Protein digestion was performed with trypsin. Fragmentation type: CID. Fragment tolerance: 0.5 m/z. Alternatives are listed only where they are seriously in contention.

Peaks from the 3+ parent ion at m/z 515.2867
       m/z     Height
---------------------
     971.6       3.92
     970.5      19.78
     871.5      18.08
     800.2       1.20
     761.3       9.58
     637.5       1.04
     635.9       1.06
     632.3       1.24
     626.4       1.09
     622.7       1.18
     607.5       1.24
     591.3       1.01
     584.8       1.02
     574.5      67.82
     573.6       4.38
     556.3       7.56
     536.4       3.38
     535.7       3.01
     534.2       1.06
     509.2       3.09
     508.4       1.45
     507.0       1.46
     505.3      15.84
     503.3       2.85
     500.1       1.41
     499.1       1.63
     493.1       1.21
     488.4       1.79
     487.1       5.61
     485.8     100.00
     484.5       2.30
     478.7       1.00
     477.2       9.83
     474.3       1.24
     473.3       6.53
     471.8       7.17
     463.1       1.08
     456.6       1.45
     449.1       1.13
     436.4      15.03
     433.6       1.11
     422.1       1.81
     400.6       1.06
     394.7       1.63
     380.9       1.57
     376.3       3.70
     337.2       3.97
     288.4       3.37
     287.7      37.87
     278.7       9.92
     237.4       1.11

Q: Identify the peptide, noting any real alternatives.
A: DHPFGFVAVPTK[+229.1629] (0.99)

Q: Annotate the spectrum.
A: {"376.3": "y1", "574.5": "y3", "287.7": "y3 2+", "337.2": "y4 2+", "871.5": "b8", "436.4": "b8 2+", "970.5": "b9", "485.8": "b9 2+", "556.3": "y3-H2O", "477.2": "y2 or y11 3+", "971.6": "b9 iso1"}

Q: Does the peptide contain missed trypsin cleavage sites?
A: No site was missed.

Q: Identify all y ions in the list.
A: y1, y3 and y4.

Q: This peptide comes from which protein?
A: SUMO-conjugating enzyme UBC9 (UBE2I, P63279, Homo sapiens), residues 19 to 30; it is shared, with other genes numbering 1.

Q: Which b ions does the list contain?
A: b8 and b9.